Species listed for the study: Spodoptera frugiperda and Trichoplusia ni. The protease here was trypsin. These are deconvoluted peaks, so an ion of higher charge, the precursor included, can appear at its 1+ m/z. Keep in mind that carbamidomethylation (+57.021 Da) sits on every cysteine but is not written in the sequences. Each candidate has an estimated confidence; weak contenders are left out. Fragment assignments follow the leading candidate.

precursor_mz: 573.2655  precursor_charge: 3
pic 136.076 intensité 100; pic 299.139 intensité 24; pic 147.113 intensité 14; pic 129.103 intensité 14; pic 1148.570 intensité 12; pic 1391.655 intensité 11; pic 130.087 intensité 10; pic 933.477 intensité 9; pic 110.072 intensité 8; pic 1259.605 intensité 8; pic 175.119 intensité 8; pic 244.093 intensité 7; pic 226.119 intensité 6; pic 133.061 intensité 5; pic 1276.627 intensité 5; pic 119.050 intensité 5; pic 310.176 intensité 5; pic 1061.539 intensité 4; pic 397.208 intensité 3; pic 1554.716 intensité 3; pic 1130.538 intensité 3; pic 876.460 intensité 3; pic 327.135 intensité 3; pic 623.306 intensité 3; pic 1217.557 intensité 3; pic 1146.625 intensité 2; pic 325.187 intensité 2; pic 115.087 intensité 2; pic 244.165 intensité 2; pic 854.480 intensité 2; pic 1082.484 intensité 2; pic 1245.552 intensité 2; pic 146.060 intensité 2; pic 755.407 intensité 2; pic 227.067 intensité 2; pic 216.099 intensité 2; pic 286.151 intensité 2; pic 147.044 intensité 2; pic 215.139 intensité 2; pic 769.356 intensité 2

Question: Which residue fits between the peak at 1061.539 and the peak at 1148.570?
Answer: The gap comes to 87.031. The residue that fits is serine (S), residue mass 87.032.

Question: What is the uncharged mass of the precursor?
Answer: Take the m/z, subtract 1.00728, multiply what remains by 3, and you get 1716.775 Da.

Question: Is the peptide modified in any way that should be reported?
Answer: None to report.

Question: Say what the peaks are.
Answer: y1 = 147.113 | y2 = 310.176 | y3 = 397.208 | y5 = 623.306 | y7 = 876.460 | y8 = 933.477 | y9 = 1061.539 | y10 = 1148.570 | y11 = 1276.627 | y12 = 1391.655 | y13 = 1554.716 | b2 = 327.135 | y1-H2O = 129.103 | y1-NH3 = 130.087 | y11-NH3 = 1259.605 | y13-NH3^2 = 769.356 | a2 = 299.139 | internal QS = 216.099 | internal DQ = 244.093 | immonium Y = 136.076

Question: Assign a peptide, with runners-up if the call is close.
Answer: {"YYDQSQGPRPESYK": "confident, 99%"}